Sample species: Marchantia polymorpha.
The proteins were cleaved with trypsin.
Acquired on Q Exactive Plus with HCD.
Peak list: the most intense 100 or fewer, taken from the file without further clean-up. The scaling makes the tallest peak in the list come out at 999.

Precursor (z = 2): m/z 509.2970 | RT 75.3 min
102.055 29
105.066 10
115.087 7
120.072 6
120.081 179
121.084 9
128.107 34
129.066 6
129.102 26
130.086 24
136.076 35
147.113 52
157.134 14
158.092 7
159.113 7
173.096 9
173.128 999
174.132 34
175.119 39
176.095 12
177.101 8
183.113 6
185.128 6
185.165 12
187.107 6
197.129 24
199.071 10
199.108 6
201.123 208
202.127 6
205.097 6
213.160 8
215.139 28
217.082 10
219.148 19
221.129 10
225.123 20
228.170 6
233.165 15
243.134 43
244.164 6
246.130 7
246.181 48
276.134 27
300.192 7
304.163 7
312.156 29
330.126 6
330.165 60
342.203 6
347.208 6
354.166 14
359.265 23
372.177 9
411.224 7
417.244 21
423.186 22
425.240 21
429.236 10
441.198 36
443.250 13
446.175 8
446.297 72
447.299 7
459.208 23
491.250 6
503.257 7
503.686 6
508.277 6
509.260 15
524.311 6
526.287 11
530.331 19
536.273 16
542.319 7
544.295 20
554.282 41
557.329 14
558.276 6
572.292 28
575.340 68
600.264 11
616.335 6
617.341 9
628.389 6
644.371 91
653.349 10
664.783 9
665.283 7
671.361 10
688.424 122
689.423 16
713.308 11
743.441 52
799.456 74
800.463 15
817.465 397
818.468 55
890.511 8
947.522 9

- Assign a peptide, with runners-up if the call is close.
  1) SIELESLVK	99%

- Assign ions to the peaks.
  m/z 102.06: immonium E
m/z 129.10: y1-H2O+
m/z 130.09: y1-NH3+
m/z 147.11: y1+
m/z 173.13: a2+
m/z 174.13: a2+ isotope
m/z 183.11: b2-H2O+
m/z 185.17: internal-LV-CO
m/z 199.07: internal-ES-H2O
m/z 201.12: b2+
m/z 202.13: b2+ isotope
m/z 213.16: internal-LV
m/z 215.14: y4-NH3++
m/z 217.08: internal-ES
m/z 225.12: internal-IE-H2O
m/z 228.17: y2-H2O+
m/z 243.13: internal-IE
m/z 246.18: y2+
m/z 300.19: internal-SLV
m/z 312.16: b3-H2O+
m/z 330.17: b3+
m/z 354.17: internal-ELE-H2O
m/z 359.27: y3+
m/z 372.18: internal-ELE
m/z 425.24: b4-H2O+
m/z 429.24: internal-ESLV
m/z 443.25: b4+
m/z 446.30: y4+
m/z 447.30: y4+ isotope
m/z 459.21: internal-ELES
m/z 544.30: a5+
m/z 554.28: b5-H2O+
m/z 557.33: y5-H2O+
m/z 572.29: b5+
m/z 575.34: y5+
m/z 688.42: y6+
m/z 689.42: y6+ isotope
m/z 799.46: y7-H2O+
m/z 800.46: y7-H2O+ isotope
m/z 817.47: y7+
m/z 818.47: y7+ isotope